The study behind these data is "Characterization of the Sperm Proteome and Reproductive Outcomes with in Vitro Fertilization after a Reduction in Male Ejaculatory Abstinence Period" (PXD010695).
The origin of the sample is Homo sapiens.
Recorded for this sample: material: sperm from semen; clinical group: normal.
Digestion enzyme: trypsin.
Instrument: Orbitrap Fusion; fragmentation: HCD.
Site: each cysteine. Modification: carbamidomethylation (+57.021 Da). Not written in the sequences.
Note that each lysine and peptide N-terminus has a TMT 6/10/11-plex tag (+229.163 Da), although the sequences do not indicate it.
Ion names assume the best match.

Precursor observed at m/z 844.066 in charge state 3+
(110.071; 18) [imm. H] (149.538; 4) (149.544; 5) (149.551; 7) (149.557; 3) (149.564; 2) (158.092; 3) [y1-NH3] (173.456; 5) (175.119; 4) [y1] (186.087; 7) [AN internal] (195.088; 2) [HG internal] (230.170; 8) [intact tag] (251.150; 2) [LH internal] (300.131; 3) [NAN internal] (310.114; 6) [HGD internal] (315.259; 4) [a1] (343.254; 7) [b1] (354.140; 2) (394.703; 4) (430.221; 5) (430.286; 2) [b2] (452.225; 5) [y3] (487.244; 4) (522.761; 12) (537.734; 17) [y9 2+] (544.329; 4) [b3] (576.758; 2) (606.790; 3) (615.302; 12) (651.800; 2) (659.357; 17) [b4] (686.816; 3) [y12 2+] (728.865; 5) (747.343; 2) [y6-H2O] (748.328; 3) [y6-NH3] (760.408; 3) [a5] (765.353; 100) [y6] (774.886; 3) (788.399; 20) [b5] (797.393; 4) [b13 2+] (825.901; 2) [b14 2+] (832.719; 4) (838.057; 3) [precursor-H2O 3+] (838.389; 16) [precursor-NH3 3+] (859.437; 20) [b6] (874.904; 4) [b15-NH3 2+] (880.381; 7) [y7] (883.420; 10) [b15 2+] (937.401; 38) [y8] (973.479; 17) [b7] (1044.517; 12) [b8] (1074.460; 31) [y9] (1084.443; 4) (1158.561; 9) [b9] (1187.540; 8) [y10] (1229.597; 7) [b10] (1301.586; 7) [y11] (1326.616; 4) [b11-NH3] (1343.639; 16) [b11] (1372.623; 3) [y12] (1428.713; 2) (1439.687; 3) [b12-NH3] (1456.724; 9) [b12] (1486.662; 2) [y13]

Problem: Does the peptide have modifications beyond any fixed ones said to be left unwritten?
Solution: Negative.

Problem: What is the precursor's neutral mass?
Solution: By the relation M = (m/z − 1.00728) × 3, M is 2529.176 Da.

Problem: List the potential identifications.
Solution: {"ISNDEANANANLHGDPSENYR": 0.99}

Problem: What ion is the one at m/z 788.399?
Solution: m/z: 788.399 | Ion: b5 | Description: the first 5 residues (ISNDE), charge 1+

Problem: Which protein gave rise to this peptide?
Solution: Sperm acrosome-associated protein 7 (SPACA7, Q96KW9), residues 113 to 133.

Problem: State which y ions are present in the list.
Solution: y1, y3, y6, y7, y8, y9, y10, y11, y12 and y13.